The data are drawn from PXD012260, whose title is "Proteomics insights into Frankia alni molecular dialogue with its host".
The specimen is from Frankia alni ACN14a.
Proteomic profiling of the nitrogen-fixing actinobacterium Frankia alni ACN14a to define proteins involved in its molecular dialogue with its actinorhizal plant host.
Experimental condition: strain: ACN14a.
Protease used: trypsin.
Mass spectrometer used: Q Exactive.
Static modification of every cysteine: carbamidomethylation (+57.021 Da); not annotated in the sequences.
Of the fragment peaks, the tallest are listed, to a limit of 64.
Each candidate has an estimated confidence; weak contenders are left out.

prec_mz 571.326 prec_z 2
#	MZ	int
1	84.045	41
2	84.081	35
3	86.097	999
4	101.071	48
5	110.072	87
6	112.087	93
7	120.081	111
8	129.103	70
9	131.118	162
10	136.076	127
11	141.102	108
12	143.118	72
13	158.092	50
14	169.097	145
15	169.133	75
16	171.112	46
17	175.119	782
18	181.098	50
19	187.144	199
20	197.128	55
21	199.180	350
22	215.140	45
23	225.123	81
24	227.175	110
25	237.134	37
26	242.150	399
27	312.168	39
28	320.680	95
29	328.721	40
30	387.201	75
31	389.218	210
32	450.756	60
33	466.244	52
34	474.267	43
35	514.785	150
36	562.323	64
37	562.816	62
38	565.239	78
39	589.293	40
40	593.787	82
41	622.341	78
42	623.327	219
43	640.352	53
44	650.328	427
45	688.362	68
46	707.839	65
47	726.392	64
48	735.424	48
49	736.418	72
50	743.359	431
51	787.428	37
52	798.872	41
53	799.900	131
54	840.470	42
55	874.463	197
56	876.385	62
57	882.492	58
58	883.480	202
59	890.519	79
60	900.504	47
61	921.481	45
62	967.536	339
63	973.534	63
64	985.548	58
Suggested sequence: IQFLPRPDR (near certain, 99%)
PTMs: none
Theoretical neutral mass: 1140.6404 Da
Share of listed intensity explained: 53%
Bonds covered: 6 of 8
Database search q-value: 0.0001
Source protein: YdbS-like PH domain-containing protein (FRAAL2022, Q0RP62)
Residues: 150-158
Species: Frankia alni
Peak identities: 175.119 -> y1, 387.201 -> y3, 640.352 -> y5, 320.680 -> y5++, 900.504 -> y7, 450.756 -> y7++, 514.785 -> y8++, 242.150 -> b2, 389.218 -> b3, 967.536 -> b8, 158.092 -> y1-NH3, 622.341 -> y5-H2O, 623.327 -> y5-NH3, 312.168 -> y5-NH3++, 735.424 -> y6-H2O, 882.492 -> y7-H2O, 883.480 -> y7-NH3, 225.123 -> b2-NH3, 562.323 -> p-H2O++, 562.816 -> p-NH3++, 466.244 -> int PRPD, 84.045 -> imm Q-NH3, 86.097 -> imm L/I, 101.071 -> imm Q, 112.087 -> imm R-NH3, 120.081 -> imm F